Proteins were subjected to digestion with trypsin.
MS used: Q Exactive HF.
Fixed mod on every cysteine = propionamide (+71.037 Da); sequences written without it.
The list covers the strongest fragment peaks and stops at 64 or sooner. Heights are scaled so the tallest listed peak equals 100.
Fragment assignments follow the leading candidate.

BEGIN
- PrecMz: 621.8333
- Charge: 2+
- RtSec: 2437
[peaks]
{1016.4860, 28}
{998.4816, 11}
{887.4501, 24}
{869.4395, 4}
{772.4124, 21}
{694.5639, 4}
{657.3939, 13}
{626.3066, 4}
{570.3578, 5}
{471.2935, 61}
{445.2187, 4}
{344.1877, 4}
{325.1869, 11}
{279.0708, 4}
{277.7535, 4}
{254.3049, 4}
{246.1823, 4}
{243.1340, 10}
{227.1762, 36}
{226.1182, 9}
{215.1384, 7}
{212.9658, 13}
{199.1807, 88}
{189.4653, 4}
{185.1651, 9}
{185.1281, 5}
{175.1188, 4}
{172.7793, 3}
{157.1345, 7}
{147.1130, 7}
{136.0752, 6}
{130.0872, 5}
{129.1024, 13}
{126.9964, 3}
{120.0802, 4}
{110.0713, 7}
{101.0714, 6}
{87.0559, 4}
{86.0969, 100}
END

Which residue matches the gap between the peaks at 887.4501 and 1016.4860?
The gap amounts to 129.0359; the matching residue is glutamate (E) at residue mass 129.0426.

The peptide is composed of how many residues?
11 residues.

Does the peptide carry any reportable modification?
Yes, this peptide has deamidation on N5.

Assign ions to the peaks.
m/z 86.10: imm. L/I
m/z 101.07: imm. Q
m/z 129.10: y1-H2O
m/z 130.09: y1-NH3
m/z 147.11: y1
m/z 199.18: a2
m/z 215.14: LE-CO internal
m/z 226.12: PQ internal
m/z 227.18: b2
m/z 243.13: LE internal
m/z 246.18: y2
m/z 325.19: VPQ internal
m/z 471.29: y4
m/z 570.36: y5
m/z 657.39: y6
m/z 772.41: y7
m/z 869.44: b8
m/z 887.45: y8
m/z 998.48: y9-H2O
m/z 1016.49: y9

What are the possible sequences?
ILEDN[Deamidated]SVPQVK (99%)